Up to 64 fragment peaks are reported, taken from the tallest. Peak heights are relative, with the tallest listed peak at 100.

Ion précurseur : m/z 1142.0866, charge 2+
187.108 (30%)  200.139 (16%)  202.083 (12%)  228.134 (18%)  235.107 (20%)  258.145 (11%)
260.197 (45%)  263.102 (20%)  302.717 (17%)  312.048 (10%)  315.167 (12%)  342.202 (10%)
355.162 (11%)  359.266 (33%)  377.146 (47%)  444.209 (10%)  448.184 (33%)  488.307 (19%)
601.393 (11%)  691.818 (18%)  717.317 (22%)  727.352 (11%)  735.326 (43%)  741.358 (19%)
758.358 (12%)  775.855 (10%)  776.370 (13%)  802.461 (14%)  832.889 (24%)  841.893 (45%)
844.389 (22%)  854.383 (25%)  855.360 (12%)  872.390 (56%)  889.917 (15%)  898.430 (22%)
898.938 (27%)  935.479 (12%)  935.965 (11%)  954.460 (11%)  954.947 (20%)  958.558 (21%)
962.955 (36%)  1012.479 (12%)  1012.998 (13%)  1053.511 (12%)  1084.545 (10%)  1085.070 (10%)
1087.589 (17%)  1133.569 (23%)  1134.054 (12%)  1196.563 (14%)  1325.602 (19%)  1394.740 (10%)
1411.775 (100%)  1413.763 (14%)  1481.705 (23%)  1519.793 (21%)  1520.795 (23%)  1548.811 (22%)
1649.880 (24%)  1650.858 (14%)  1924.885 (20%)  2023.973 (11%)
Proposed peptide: DFNAK(+58.01)THPNIEGVSNLEVIK (likely, 75%)
Peaks accounted for:
- int(VS), 187.108
- int(NI-CO), 200.139
- int(SN), 202.083
- int(NI), 228.134
- a2+, 235.107
- int(AK(+58.01)), 258.145
- y2+, 260.197
- b2+, 263.102
- int(SNL), 315.167
- int(LEV), 342.202
- y3+, 359.266
- b3+, 377.146
- int(SNLE), 444.209
- b4+, 448.184
- y4+, 488.307
- y5+, 601.393
- b12++, 691.818
- b6-H2O+, 717.317
- b6+, 735.326
- b13++, 741.358
- b14-H2O++, 775.855
- b14-NH3++, 776.370
- y7+, 802.461
- b15-H2O++, 832.889
- b15++, 841.893
- a7+, 844.389
- b7-H2O+, 854.383
- b7-NH3+, 855.360
- b7+, 872.390
- b16-NH3++, 889.917
- b16++, 898.430
- b16++ isotope, 898.938
- b17-NH3++, 954.460
- y9+, 958.558
- b17++, 962.955
- b18++, 1012.479
- y10+, 1087.589
- precursor-NH3++, 1133.569
- b10+, 1196.563
- b11+, 1325.602
- y13-NH3+, 1394.740
- y13+, 1411.775
- b13+, 1481.705
- y14+, 1548.811
- y15+, 1649.880
- b17+, 1924.885
- b18+, 2023.973

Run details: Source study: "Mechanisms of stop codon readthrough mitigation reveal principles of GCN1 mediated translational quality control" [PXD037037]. Species in the dataset: Caenorhabditis elegans and Homo sapiens. The protease here was trypsin. Instrument used: Q Exactive HF. Fragmentation used: HCD.